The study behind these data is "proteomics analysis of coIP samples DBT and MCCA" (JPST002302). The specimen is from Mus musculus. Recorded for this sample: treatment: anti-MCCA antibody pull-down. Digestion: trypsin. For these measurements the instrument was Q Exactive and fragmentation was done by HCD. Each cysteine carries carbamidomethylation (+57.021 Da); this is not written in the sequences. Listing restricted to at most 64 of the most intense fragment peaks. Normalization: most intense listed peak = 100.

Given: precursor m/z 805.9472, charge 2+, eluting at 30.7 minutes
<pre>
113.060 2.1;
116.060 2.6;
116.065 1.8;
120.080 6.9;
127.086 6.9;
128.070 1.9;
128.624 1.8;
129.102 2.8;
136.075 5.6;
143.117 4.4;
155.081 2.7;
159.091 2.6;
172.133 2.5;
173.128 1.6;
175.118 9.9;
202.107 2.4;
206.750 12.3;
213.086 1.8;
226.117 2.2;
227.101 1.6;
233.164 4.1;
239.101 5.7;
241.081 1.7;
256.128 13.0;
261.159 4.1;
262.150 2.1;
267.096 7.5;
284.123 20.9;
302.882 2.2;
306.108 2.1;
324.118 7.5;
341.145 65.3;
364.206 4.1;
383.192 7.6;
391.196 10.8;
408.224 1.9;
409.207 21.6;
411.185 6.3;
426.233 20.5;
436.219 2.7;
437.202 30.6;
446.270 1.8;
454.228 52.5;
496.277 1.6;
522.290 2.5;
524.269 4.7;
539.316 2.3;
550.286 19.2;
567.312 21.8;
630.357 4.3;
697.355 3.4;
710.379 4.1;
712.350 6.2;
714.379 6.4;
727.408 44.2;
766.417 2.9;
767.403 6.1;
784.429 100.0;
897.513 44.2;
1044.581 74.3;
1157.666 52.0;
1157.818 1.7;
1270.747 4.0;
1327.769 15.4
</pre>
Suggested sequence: [+26.0157]-QEGIIFIGPPSSAIR, 0.90
PTMs: an acetaldehyde adduct on the N-terminus
Calculated monoisotopic mass: 1609.8828 Da
Precursor mass error: -1.8 ppm
Backbone bonds with an ion: 11 of 14
From protein: Methylcrotonoyl-CoA carboxylase subunit alpha, mitochondrial (Mccc1, Q99MR8)
Position in protein: 140-154
Organism: Mus musculus
Observed mass: 1609.880 Da
Interpreted peaks: 175.118 (y1) | 446.270 (y4) | 630.357 (y6) | 727.408 (y7) | 364.206 (y7^2+) | 784.429 (y8) | 897.513 (y9) | 1044.581 (y10) | 1157.666 (y11) | 1270.747 (y12) | 1327.769 (y13) | 155.081 (b1) | 284.123 (b2) | 341.145 (b3) | 454.228 (b4) | 567.312 (b5) | 714.379 (b6) | 710.379 (y7-NH3) | 766.417 (y8-H2O) | 767.403 (y8-NH3) | 267.096 (b2-NH3) | 324.118 (b3-NH3) | 436.219 (b4-H2O) | 437.202 (b4-NH3) | 550.286 (b5-NH3) | 697.355 (b6-NH3) | 127.086 (a1) | 256.128 (a2) | 426.233 (a4) | 539.316 (a5) | 233.164 (int(IF-CO)) | 261.159 (int(IF)) | 120.080 (Imm-F)